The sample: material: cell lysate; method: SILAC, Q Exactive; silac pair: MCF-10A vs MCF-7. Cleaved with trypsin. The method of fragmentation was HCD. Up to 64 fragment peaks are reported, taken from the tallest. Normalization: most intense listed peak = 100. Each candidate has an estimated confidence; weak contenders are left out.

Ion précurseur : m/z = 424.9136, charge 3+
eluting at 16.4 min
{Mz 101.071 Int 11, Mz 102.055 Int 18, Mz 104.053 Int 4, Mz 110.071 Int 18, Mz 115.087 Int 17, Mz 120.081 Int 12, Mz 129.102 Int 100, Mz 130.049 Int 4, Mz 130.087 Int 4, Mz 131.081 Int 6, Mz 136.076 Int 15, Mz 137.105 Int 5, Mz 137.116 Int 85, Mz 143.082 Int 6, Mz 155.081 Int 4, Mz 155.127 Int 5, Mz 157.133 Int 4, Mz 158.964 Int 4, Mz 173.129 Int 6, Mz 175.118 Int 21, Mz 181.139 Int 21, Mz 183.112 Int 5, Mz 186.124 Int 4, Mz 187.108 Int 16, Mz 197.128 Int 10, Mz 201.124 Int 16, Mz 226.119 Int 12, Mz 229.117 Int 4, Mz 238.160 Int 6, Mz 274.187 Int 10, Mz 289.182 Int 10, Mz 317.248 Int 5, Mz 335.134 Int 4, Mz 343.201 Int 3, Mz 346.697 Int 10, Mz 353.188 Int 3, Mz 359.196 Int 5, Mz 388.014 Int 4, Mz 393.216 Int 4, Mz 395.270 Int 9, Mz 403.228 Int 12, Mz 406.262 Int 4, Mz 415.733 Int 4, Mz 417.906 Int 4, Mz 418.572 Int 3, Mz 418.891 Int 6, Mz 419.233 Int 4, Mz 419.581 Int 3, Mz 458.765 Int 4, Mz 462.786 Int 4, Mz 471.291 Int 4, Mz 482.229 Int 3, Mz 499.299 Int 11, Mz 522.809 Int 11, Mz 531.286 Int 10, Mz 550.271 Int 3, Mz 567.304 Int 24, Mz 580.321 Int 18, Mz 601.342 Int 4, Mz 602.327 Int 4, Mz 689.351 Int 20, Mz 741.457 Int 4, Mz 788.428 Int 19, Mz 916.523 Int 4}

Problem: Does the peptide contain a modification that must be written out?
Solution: Modifications to report: none.

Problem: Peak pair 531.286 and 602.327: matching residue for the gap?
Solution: The residue mass of alanine (A) is 71.037, which matches the gap of 71.041.

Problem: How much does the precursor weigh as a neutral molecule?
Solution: 1271.719 Da, i.e. (m/z − 1.00728) × 3.

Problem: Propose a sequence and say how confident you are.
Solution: LDKKVSAQEVR
Conf.: 99%

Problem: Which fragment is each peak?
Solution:
m/z 101.071: imm(Q)
m/z 102.055: imm(E)
m/z 175.118: y1
m/z 201.124: a2
m/z 229.117: b2
m/z 274.187: y2
m/z 403.228: y3
m/z 419.233: precursor-NH3^3
m/z 458.765: y8^2
m/z 471.291: int. DKKV
m/z 522.809: y9^2
m/z 531.286: y4
m/z 580.321: y10^2
m/z 602.327: y5
m/z 689.351: y6
m/z 788.428: y7
m/z 916.523: y8

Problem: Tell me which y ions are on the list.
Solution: y1, y2, y3, y4, y5, y6, y7, y8, y9 and y10.

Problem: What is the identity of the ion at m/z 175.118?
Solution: The peak at m/z 175.118 is y1: the last residue (R), charge 1+.

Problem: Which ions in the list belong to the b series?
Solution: b2.